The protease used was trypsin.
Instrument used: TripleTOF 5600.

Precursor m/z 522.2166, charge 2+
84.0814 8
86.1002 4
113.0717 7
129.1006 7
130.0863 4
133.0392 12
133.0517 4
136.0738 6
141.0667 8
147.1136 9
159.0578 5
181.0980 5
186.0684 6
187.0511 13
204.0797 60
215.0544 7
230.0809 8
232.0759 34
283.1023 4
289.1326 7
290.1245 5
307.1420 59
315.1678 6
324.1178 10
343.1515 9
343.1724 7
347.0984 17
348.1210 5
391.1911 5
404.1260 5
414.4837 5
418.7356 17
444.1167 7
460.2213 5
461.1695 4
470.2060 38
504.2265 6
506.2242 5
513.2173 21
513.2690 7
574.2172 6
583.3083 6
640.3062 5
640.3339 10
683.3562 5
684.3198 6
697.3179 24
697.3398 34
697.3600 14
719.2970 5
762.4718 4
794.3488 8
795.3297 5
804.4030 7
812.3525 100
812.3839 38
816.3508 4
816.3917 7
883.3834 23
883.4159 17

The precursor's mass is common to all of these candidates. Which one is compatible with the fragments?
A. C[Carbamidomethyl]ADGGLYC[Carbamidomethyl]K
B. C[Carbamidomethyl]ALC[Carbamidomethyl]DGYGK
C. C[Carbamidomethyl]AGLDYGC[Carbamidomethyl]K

Option A: C[Carbamidomethyl]ADGGLYC[Carbamidomethyl]K. Matched b and y ions per candidate: 10 for A, 4 for B and 5 for C.

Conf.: confident
What each peak is: y(1)+ at 147.1136 | y(2)+ at 307.1420 | y(3)+ at 470.2060 | y(5)+ at 640.3062 | y(6)+ at 697.3398 | y(7)+ at 812.3525 | y(8)+ at 883.3834 | b(2)+ at 232.0759 | b(3)+ at 347.0984 | b(4)+ at 404.1260 | y(1)-H2O+ at 129.1006 | y(1)-NH3+ at 130.0863 | y(2)-H2O+ at 289.1326 | y(7)-H2O+ at 794.3488 | y(7)-NH3+ at 795.3297 | a(2)+ at 204.0797 | p-H2O++ at 513.2173 | immonium K-NH3 at 84.0814 | immonium Y at 136.0738